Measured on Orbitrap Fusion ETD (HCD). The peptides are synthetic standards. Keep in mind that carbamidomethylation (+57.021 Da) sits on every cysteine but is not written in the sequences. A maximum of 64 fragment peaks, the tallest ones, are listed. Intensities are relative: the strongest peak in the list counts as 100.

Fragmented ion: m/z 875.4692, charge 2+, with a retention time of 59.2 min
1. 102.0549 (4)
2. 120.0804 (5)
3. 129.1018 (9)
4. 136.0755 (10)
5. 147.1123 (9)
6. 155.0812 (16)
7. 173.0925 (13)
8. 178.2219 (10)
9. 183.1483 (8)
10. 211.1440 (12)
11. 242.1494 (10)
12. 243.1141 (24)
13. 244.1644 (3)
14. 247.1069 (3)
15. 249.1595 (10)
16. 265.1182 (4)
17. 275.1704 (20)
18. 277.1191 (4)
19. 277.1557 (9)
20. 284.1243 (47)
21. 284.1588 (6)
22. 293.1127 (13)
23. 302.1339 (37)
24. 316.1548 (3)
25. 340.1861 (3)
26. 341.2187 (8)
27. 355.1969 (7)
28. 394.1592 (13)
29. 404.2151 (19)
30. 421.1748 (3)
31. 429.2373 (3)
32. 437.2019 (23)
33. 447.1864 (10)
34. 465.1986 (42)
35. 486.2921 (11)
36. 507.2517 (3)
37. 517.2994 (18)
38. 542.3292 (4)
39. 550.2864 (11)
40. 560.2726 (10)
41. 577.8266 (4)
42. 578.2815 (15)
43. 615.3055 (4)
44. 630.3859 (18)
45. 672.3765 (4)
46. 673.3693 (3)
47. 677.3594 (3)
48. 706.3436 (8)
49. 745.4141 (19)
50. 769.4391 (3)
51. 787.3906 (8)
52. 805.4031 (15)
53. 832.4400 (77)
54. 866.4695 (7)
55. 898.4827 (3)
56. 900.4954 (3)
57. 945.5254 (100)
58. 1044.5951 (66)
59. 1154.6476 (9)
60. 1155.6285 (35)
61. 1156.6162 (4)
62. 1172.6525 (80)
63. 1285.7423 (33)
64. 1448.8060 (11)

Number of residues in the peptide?
Residue count: 16.

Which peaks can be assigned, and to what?
immonium E 102.0549
y1-H2O 129.1018
immonium Y 136.0755
y1 147.1123
b2-H2O 155.0812
b2 173.0925
int(IQ) 242.1494
int(YI-CO) 249.1595
int(EY-CO) 265.1182
y3 275.1704
int(YI) 277.1557
b3-H2O 284.1243
int(EY) 293.1127
b3 302.1339
int(LSD) 316.1548
int(IQV) 341.2187
int(TEY) 394.1592
y4 404.2151
int(LSDL) 429.2373
a4 437.2019
b4-H2O 447.1864
b4 465.1986
int(TEYI) 507.2517
y5 517.2994
a5 550.2864
b5-H2O 560.2726
y11-H2O²⁺ 577.8266
b5 578.2815
y6 630.3859
b6 706.3436
y7 745.4141
b7-H2O 787.3906
b7 805.4031
y8 832.4400
precursor-H2O²⁺ 866.4695
b8-H2O 900.4954
y9 945.5254
y10 1044.5951
y11-H2O 1154.6476
y11-NH3 1155.6285
y11-NH3 isotope 1156.6162
y11 1172.6525
y12 1285.7423
y13 1448.8060

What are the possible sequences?
* ATEYIQVLSDLLEGAK, high

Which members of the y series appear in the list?
y1, y3, y4, y5, y6, y7, y8, y9, y10, y11, y12 and y13.

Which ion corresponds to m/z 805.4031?
Identity of m/z 805.4031: b7 - the first 7 residues (ATEYIQV), charge 1+.